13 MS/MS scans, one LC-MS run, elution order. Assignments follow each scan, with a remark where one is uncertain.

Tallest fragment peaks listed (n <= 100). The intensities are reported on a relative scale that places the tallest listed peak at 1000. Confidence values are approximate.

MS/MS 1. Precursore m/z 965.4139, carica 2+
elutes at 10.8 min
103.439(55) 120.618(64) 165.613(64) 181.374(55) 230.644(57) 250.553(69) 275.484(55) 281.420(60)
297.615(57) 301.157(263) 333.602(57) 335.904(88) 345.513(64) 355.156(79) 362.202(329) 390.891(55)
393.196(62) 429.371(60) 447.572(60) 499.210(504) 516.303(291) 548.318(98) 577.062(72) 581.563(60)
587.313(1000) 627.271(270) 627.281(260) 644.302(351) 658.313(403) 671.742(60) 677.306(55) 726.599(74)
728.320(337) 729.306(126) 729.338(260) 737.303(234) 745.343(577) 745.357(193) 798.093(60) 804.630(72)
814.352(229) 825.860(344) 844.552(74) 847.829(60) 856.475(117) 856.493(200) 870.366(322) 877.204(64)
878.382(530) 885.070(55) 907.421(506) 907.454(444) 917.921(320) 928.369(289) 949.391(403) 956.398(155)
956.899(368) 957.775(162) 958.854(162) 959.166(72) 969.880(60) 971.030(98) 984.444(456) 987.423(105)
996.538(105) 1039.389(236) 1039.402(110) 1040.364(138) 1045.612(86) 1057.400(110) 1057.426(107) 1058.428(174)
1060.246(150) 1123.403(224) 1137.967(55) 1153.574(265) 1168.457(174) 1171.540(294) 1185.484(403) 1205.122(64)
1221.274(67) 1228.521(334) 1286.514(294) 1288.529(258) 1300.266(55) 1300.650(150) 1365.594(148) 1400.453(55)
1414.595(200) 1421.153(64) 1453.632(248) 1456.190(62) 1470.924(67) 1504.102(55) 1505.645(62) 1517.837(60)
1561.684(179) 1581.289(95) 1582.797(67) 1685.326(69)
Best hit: SSQNVQTQESSS(ph)PQSQK
Chance of being right: 0.65
Alternative assignments: SSQNVQTQESS(ph)SPQSQK (0.20); SSQNVQTQES(ph)SSPQSQK (0.15)
Same sequence; the site is what is uncertain.
Protein: Glutamine and serine-rich protein 1 (QSER1, Q2KHR3)
Identified fragments, assuming the first: 362.20 (y3), 499.21 (b5-NH3), 587.31 (y5), 627.27 (b6-NH3), 644.30 (b6), 728.32 (b7-NH3), 745.34 (b7), 814.35 (y14 2+), 878.38 (y15 2+), 928.37 (y8), 956.40 (prec-H2O 2+), 956.90 (prec-NH3 2+), 984.44 (b9-H2O), 1039.40 (y9-H2O), 1057.43 (y9), 1168.46 (y10-NH3), 1185.48 (y10), 1286.51 (y11), 1414.60 (y12)

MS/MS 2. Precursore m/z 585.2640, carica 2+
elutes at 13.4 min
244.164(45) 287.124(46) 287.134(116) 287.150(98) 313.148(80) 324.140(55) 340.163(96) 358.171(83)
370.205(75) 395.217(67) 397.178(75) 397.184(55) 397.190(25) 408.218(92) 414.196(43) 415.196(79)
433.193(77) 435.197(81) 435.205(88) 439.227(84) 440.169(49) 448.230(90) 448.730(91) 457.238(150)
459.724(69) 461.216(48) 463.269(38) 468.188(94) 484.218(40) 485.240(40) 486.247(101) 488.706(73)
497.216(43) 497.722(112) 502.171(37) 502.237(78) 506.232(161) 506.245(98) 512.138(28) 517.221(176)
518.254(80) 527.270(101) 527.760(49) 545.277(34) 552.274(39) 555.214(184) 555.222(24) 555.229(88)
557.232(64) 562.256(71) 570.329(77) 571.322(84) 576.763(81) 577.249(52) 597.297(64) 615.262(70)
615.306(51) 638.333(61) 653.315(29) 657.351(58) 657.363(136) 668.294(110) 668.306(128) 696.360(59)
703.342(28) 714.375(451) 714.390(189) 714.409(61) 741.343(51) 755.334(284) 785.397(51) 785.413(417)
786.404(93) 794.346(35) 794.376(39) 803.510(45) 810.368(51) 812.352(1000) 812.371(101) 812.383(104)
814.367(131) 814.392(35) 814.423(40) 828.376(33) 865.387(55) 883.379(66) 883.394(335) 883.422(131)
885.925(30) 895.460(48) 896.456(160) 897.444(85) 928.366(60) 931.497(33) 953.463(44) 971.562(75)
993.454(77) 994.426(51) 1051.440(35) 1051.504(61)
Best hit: TGQAGSLSGS(ph)PK
Chance of being right: 0.98
Precursor error: +0.8 ppm
Share of listed intensity explained: 49%
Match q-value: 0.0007
Protein: MYND-type zinc finger-containing chromatin reader ZMYND8 (ZMYND8, Q9ULU4)
Identified fragments: 244.16 (y2), 287.13 (b3), 340.16 (b4-H2O), 358.17 (b4), 370.21 (y4-H3PO4), 397.18 (b5-H2O), 415.20 (b5), 433.19 (y9-H2O 2+), 457.24 (y5-H3PO4), 468.19 (y4), 484.22 (b6-H2O), 497.22 (y10-H2O 2+), 497.72 (y10-NH3 2+), 506.23 (y10 2+), 555.21 (y5), 570.33 (y6-H3PO4), 597.30 (b7-H2O), 615.31 (b7), 657.35 (y7-H3PO4), 668.31 (y6), 714.38 (y8-H3PO4), 741.34 (b9-H2O), 755.33 (y7), 785.41 (y9-H3PO4), 794.35 (y8-H2O), 812.35 (y8), 828.38 (b10-H3PO4), 865.39 (y9-H2O), 883.39 (y9), 993.45 (y10-H2O), 994.43 (y10-NH3), 1051.44 (y11-NH3)

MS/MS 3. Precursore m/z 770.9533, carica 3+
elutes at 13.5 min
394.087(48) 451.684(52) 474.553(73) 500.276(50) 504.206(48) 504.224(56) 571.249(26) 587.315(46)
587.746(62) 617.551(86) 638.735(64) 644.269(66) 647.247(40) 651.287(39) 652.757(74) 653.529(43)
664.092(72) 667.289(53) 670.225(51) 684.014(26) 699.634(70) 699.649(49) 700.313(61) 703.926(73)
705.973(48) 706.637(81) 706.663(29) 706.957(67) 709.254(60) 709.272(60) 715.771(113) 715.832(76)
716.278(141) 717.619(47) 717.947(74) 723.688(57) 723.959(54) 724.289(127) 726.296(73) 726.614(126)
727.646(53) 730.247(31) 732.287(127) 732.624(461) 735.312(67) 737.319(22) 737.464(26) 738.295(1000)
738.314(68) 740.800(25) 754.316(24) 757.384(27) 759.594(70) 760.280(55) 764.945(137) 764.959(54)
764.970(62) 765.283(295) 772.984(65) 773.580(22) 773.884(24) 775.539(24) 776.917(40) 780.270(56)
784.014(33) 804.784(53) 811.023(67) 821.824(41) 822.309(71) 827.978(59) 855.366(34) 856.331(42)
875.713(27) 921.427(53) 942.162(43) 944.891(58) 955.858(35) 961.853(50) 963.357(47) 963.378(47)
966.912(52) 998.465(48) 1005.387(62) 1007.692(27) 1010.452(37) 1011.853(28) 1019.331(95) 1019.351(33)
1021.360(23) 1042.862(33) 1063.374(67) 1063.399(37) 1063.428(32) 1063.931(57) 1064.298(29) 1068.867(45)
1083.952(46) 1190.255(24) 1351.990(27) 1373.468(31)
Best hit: GQSQTS(ph)PDHRS(ph)DTS(ph)SPEVR
Chance of being right: 0.60
Alternative assignments: GQSQTS(ph)PDHRS(ph)DTSS(ph)PEVR (0.30)
Same sequence; the site is what is uncertain.
Protein: Serine/arginine repetitive matrix protein 2 (SRRM2, Q9UQ35)
Identified fragments, assuming the first: 500.28 (y4), 571.25 (b6-H3PO4), 587.32 (y5), 587.75 (b10 2+), 638.74 (y10-NH3 2+), 647.25 (y10 2+), 715.77 (y11 2+), 716.28 (y11 2+ M+1), 724.29 (y12-H3PO4 2+), 738.30 (prec-H3PO4 3+), 754.32 (y6), 757.38 (y7-H3PO4), 764.95 (prec-H2O 3+), 765.28 (prec-NH3 3+), 821.82 (y13 2+), 855.37 (y7), 856.33 (y14-H3PO4 2+), 955.86 (y15 2+), 1019.33 (b17 2+), 1063.37 (y17 2+), 1068.87 (b18 2+)

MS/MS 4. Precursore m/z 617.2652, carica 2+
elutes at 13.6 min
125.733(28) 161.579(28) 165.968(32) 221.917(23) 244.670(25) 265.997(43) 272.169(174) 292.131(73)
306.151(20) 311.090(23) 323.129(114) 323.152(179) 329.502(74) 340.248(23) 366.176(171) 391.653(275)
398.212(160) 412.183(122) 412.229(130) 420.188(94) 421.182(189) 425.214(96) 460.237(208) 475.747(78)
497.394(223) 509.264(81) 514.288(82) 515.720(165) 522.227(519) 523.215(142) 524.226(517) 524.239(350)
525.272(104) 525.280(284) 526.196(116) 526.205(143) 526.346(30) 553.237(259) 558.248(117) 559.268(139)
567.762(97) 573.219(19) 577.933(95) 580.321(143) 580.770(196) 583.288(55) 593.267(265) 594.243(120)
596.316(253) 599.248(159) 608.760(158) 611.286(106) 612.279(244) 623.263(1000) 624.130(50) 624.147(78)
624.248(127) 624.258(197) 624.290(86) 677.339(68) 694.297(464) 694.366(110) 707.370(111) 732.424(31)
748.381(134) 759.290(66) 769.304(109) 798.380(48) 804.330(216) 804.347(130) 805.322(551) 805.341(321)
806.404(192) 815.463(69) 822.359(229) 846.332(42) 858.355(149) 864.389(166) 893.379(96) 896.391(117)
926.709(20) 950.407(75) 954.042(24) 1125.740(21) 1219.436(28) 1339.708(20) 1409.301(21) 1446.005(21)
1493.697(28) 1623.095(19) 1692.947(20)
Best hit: EGPGAQAPSS(ph)PR
Chance of being right: 0.80
Alternative assignments: EGPGAQAPS(ph)SPR (0.15)
Same sequence; the site is what is uncertain.
Protein: Alpha-taxilin (TXLNA, P40222)
Identified fragments, assuming the first: 272.17 (y2), 323.13 (b4-H2O), 398.21 (y8-H3PO4 2+), 412.18 (b5), 425.21 (int PGAQA), 515.72 (y10-NH3 2+), 522.23 (b6-H2O), 523.22 (b6-NH3), 524.24 (y10 2+), 525.28 (y5-H3PO4), 526.21 (y4), 583.29 (a7), 593.27 (b7-H2O), 594.24 (b7-NH3), 596.32 (y6-H3PO4), 608.76 (prec-NH3 2+), 611.29 (b7), 623.26 (y5), 694.30 (y6), 804.35 (y7-H2O), 805.32 (y7-NH3), 822.36 (y7), 864.39 (b10-H3PO4), 893.38 (y8), 950.41 (y9)

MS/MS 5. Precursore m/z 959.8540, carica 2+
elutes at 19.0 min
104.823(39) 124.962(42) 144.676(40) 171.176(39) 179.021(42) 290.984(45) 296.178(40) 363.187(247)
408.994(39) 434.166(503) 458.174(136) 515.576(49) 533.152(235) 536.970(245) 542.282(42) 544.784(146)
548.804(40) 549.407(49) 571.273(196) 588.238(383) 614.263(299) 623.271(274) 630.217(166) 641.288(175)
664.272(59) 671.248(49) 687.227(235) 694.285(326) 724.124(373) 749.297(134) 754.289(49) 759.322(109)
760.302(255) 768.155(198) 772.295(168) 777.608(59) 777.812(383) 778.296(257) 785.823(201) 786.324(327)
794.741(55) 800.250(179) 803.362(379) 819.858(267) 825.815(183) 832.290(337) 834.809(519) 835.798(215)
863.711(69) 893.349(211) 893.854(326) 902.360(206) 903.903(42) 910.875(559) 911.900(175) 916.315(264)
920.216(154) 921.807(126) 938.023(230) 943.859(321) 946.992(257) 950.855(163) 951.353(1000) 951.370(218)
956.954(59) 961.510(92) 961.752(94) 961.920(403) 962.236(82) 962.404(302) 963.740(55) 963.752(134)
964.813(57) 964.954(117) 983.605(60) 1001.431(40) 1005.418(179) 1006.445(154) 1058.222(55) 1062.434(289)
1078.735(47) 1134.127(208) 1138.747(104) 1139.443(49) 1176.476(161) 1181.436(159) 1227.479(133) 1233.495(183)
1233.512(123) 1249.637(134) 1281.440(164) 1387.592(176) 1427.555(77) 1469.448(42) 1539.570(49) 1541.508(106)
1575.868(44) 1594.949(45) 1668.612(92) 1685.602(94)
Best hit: SYNS(ph)PGGGGGSDYNYESK
Chance of being right: 0.99
Precursor error: -6.2 ppm
Share of listed intensity explained: 38%
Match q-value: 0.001
Protein: Interleukin enhancer-binding factor 3 (ILF3, Q12906)
Peptide ends: one end was not made by the enzyme
Identified fragments: 363.19 (y3), 434.17 (b4-H3PO4), 588.24 (b6-H3PO4), 623.27 (y5-NH3), 694.29 (y14 2+), 785.82 (y16-H3PO4 2+), 786.32 (y6-NH3), 800.25 (b8), 803.36 (y6), 825.82 (y16-H2O 2+), 834.81 (y16 2+), 910.88 (prec-H3PO4 2+), 950.86 (prec-H2O 2+), 951.35 (prec-NH3 2+), 1005.42 (y8), 1062.43 (y9), 1176.48 (y11), 1181.44 (b13-H3PO4), 1233.50 (y12), 1387.59 (y14), 1668.61 (y16), 1685.60 (b16)

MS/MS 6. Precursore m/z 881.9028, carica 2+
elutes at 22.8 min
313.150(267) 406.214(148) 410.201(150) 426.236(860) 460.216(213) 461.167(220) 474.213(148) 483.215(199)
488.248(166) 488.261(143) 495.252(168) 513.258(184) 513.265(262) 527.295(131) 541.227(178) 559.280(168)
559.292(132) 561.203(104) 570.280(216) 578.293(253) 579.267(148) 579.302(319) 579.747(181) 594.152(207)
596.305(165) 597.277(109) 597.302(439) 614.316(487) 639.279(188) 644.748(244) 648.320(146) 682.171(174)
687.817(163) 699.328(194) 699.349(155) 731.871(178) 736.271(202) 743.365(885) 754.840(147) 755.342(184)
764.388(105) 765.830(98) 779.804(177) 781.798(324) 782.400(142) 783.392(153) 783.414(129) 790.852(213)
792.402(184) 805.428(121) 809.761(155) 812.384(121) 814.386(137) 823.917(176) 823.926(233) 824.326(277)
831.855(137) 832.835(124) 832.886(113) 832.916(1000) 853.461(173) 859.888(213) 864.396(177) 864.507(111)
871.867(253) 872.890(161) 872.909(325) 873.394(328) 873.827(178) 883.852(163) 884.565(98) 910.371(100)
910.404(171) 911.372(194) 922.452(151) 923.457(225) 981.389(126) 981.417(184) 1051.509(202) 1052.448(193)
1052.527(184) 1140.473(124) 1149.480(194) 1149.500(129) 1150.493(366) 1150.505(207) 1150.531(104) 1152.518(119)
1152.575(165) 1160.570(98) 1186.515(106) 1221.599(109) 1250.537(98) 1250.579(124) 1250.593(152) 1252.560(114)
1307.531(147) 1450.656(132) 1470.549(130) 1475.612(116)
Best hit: PSQLSTPAAS(ph)PSASEPR
Chance of being right: 0.99
Precursor error: -1.4 ppm
Share of listed intensity explained: 34%
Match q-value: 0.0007
Protein: F-box/WD repeat-containing protein 9 (FBXW9, Q5XUX1)
Identified fragments: 313.15 (b3), 426.24 (b4), 488.25 (y4), 495.25 (b5-H2O), 513.27 (b5), 559.28 (y5), 596.31 (b6-H2O), 597.28 (b6-NH3), 614.32 (b6), 743.37 (y7), 764.39 (b8-H2O), 782.40 (b8), 812.38 (y8-H3PO4), 832.92 (prec-H3PO4 2+), 872.89 (prec-H2O 2+), 873.39 (prec-NH3 2+), 910.37 (y8), 922.45 (b10-H3PO4), 981.42 (y9), 1051.51 (y11-H3PO4), 1052.45 (y10), 1149.50 (y11), 1152.58 (y12-H3PO4), 1186.52 (b12-H2O), 1250.54 (y12), 1450.66 (y14)

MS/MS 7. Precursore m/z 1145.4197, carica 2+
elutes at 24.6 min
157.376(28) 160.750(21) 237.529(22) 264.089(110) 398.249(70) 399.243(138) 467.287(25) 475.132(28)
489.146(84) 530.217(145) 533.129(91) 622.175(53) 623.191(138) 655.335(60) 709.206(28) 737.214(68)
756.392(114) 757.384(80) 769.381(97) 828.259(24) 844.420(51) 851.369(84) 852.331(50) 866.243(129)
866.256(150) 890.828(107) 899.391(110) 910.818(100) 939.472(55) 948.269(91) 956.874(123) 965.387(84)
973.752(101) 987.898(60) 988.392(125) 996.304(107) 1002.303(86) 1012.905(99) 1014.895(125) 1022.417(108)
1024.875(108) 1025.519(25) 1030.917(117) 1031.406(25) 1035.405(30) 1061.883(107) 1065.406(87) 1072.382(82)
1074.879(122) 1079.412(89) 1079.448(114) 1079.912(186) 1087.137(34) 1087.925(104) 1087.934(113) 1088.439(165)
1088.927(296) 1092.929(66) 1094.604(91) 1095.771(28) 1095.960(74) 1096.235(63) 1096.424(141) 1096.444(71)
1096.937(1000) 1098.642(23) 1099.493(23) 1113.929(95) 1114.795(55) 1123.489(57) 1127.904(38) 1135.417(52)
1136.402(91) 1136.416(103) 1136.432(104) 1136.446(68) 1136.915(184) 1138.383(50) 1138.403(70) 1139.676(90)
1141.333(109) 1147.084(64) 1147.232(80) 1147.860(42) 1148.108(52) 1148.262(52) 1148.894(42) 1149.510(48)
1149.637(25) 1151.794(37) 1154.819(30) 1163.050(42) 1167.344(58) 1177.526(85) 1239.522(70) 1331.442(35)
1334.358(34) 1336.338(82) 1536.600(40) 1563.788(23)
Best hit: QIRPC(cam)TSLS(ph)DGEEDEDDED
Chance of being right: 0.85
Alternative assignments: QIRPC(cam)TS(ph)LSDGEEDEDDED (0.15)
Same sequence; the site is what is uncertain.
Precursor error: -0.7 ppm
Share of listed intensity explained: 19%
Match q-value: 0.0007
Protein: Ubiquitin thioesterase ZRANB1 (ZRANB1, Q9UGI0)
Peptide ends: one end was not made by the enzyme
Identified fragments, assuming the first: 398.25 (b3), 475.13 (y4-H2O), 622.18 (y5), 655.34 (b5), 737.21 (y6), 756.39 (b6), 866.26 (y7), 890.83 (b15-NH3 2+), 939.47 (b8-NH3), 956.87 (b16 2+), 965.39 (b17-H3PO4 2+), 1025.52 (b9-H3PO4), 1072.38 (y18-H2O 2+), 1096.42 (prec-H3PO4 2+), 1123.49 (b9), 1136.42 (prec-H2O 2+), 1136.92 (prec-NH3 2+), 1167.34 (y10), 1334.36 (y11), 1536.60 (b13-NH3)

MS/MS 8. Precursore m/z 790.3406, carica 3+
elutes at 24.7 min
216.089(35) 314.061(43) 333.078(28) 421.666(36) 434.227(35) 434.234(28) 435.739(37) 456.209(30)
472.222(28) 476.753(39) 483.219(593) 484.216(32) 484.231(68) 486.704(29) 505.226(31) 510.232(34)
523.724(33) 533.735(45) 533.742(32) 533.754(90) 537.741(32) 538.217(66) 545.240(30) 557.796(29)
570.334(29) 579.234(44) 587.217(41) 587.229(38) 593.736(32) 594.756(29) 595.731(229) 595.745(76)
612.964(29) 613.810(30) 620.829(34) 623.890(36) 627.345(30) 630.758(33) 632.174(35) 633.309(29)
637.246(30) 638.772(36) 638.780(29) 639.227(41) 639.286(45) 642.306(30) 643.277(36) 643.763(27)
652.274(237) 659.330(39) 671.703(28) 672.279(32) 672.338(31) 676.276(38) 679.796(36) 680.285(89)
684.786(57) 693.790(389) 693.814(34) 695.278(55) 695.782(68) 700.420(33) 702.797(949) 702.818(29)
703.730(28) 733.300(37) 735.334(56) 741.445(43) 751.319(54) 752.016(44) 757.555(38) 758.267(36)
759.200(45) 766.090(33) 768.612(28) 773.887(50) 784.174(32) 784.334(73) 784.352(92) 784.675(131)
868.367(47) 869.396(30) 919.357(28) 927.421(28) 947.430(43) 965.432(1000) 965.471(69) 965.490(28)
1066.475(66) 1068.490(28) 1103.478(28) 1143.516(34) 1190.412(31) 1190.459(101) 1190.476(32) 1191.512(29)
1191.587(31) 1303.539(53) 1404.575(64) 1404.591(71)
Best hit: DNEEREQSSDLTPSGDVS(ph)PVK
Chance of being right: 0.85
Precursor error: -2.9 ppm
Share of listed intensity explained: 60%
Protein: Microprocessor complex subunit DGCR8 (DGCR8, Q8WYQ5)
Identified fragments: 434.23 (y9-H3PO4 2+), 456.21 (int PSGDV), 483.22 (y9 2+), 510.23 (y4), 533.74 (y10 2+), 538.22 (b9 2+), 587.22 (b10-NH3 2+), 595.73 (b10 2+), 639.29 (y12-NH3 2+), 643.28 (b11-H2O 2+), 643.76 (b11-NH3 2+), 652.27 (b11 2+), 693.79 (b12-H2O 2+), 702.80 (b12 2+), 751.32 (b13 2+), 784.33 (prec-H2O 3+), 784.68 (prec-NH3 3+), 868.37 (y8), 947.43 (y9-H2O), 965.43 (y9), 1066.48 (y10), 1190.46 (b10), 1303.54 (b11), 1404.59 (b12)

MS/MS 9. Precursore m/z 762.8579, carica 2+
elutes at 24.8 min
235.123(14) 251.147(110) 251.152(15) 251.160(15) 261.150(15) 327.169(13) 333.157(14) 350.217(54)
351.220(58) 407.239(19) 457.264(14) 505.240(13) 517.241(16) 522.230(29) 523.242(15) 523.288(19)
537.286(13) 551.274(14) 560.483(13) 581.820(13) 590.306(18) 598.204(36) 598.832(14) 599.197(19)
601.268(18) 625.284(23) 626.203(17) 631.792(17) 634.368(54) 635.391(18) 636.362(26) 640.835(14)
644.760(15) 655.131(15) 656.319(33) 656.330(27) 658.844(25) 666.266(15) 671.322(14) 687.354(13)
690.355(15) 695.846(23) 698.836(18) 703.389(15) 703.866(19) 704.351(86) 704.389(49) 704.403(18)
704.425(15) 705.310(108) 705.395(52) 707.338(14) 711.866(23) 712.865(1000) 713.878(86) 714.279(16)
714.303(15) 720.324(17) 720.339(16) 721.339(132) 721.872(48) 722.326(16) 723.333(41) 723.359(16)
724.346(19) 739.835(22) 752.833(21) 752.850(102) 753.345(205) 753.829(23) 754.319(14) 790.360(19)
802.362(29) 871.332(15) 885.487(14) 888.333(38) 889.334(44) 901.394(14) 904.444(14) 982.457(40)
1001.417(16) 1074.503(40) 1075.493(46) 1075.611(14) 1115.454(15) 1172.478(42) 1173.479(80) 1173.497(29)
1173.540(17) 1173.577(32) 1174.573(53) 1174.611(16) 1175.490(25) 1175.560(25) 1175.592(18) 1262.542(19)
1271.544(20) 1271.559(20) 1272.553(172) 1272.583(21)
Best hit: no reliable match

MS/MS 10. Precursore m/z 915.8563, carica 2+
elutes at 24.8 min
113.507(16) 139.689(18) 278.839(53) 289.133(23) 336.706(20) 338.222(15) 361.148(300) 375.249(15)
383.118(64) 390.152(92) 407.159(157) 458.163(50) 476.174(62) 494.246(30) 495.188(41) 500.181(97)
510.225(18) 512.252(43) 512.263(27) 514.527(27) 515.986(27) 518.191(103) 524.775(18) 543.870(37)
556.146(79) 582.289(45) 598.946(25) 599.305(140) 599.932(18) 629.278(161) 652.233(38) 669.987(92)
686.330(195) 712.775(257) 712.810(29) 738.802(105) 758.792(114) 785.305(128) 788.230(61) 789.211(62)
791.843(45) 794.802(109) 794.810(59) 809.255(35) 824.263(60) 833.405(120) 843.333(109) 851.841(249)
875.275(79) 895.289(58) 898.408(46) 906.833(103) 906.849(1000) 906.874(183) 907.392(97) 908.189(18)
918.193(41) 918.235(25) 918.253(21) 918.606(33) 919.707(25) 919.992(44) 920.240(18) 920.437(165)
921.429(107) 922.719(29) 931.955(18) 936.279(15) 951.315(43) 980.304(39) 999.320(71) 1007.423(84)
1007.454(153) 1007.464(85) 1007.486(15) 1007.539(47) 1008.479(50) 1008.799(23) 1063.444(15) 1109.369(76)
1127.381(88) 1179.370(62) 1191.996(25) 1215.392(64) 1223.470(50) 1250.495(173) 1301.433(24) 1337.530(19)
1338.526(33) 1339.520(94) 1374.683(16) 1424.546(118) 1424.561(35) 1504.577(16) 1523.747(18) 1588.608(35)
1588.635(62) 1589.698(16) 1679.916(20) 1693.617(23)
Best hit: ENYSSY(ph)SSFSSPHMK
Chance of being right: 0.99
Precursor error: +0.7 ppm
Share of listed intensity explained: 38%
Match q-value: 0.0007
Protein: DBIRD complex subunit ZNF326 (ZNF326, Q5BKZ1)
Identified fragments: 407.16 (b3), 476.17 (b4-H2O), 512.26 (y4), 599.31 (y5), 686.33 (y6), 712.78 (y12 2+), 785.31 (y13-H2O 2+), 824.26 (b6), 833.41 (y7), 906.85 (prec-H2O 2+), 920.44 (y8), 980.30 (b8-H2O), 1007.46 (y9), 1127.38 (b9-H2O), 1215.39 (b10-NH3), 1250.50 (y10), 1301.43 (b11-H2O), 1337.53 (y11), 1424.56 (y12)

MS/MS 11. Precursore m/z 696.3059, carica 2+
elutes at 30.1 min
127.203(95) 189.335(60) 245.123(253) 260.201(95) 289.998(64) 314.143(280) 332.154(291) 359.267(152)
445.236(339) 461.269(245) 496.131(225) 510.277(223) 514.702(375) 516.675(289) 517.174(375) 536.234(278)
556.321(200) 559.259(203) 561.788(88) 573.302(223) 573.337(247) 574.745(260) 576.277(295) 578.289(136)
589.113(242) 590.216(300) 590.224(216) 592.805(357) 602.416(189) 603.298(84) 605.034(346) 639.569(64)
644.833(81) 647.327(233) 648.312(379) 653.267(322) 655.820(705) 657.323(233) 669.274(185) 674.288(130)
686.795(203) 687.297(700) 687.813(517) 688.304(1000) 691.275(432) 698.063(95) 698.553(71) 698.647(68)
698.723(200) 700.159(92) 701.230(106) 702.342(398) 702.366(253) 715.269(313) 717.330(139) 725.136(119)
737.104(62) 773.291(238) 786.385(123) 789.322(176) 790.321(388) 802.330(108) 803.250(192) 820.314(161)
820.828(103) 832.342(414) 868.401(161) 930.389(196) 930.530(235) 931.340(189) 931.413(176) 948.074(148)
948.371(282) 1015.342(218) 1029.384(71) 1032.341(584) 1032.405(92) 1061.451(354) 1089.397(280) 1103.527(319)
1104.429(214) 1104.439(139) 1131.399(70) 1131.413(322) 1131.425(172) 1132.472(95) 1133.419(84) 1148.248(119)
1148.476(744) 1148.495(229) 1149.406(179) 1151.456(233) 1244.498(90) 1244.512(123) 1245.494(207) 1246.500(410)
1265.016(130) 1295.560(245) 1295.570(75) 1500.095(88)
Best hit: RTWDDDY(ph)VLK at M+1
Chance of being right: 0.50
Identified fragments: 260.20 (y2), 359.27 (y3), 516.68 (b7 2+), 517.17 (b7 2+ M+1), 559.26 (b4), 674.29 (b5), 686.80 (prec-H2O 2+), 687.30 (prec-NH3 2+), 717.33 (y5), 789.32 (b6), 790.32 (b6 M+1), 832.34 (y6), 1032.34 (b7), 1131.41 (b8), 1244.50 (b9), 1245.49 (b9 M+1)

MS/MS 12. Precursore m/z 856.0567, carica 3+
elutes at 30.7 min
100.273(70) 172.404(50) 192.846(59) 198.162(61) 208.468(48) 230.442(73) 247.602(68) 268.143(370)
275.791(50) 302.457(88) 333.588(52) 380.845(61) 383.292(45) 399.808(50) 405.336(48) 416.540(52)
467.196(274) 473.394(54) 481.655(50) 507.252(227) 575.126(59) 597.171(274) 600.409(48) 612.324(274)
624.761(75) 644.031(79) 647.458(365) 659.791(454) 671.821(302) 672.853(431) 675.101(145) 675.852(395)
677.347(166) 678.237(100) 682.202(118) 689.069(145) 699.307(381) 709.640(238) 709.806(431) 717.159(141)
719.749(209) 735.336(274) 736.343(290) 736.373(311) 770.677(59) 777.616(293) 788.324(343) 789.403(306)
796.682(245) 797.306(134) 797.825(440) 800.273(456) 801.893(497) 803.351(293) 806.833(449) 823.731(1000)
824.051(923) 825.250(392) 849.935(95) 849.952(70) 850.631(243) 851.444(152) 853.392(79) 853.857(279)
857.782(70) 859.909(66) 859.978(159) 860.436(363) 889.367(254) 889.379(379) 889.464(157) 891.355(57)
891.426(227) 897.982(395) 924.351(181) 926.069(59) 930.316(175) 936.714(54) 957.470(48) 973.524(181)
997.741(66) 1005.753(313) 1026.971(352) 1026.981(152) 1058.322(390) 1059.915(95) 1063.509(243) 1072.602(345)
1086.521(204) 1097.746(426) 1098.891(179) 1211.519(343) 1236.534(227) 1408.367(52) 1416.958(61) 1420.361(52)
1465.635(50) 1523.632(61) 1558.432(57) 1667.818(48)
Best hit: PSEEAPKC(cam)S(ph)QDQGVLASELAQNK
Chance of being right: 0.20
Alternative assignments: PS(ph)EEAPKC(cam)SQDQGVLASELAQNK (0.10)
Same sequence; the site is what is uncertain.
Identified fragments, assuming the first: 788.32 (b14-H2O 2+), 789.40 (y7), 797.31 (b14 2+), 853.86 (b15 2+), 860.44 (y8), 889.38 (b16 2+), 973.52 (y9), 1026.97 (y18 2+), 1072.60 (y10), 1211.52 (b11-H3PO4)

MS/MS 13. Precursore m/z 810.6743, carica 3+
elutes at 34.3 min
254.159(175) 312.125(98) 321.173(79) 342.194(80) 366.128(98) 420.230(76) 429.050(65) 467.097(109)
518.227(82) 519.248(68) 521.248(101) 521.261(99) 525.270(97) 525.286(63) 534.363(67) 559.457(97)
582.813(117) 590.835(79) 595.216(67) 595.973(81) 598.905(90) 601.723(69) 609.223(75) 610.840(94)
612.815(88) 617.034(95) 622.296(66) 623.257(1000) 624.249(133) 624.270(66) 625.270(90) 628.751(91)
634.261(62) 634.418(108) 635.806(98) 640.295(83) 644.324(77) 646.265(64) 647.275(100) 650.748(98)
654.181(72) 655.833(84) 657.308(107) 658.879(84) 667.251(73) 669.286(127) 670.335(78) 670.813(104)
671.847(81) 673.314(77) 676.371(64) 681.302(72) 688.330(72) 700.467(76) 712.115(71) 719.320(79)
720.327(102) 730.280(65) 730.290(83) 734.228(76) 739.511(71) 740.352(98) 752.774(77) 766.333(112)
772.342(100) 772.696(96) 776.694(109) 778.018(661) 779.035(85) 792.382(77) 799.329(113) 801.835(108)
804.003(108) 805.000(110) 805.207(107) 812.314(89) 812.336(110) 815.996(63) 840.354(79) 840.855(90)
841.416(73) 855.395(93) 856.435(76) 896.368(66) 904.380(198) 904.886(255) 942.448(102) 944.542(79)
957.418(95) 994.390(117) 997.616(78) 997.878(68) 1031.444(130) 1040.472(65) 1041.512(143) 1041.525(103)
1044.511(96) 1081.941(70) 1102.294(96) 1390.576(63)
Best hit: RPPS(ph)PDVIVLS(ph)DNEQPSS(ph)PR
Chance of being right: 0.45
Alternative assignments: RPPS(ph)PDVIVLS(ph)DNEQPS(ph)SPR (0.05)
Same sequence; the site is what is uncertain.
Identified fragments, assuming the first: 254.16 (b2), 420.23 (b4-H3PO4), 521.26 (b9 2+), 525.27 (y5-H3PO4), 623.26 (y5), 646.27 (y11-H3PO4 2+), 730.29 (b6), 778.02 (prec-H3PO4 3+), 805.00 (prec-NH3 3+), 812.34 (b7-NH3), 840.35 (b14 2+), 840.86 (b14 2+ M+1), 855.40 (b15-H3PO4 2+), 904.38 (b15 2+), 904.89 (b15 2+ M+1), 942.45 (b8), 994.39 (y8), 1041.51 (b9), 1390.58 (y12-H3PO4)

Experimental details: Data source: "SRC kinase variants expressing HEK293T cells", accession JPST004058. Organism: Homo sapiens. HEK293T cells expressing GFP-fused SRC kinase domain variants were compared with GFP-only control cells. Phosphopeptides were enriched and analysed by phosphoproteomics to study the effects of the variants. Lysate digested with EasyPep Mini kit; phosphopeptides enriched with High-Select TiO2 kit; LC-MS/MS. Experimental condition: strain: HEK293T; material: cell lysate; extract: TiO2 phosphopeptide enrichment. The digesting enzyme was trypsin.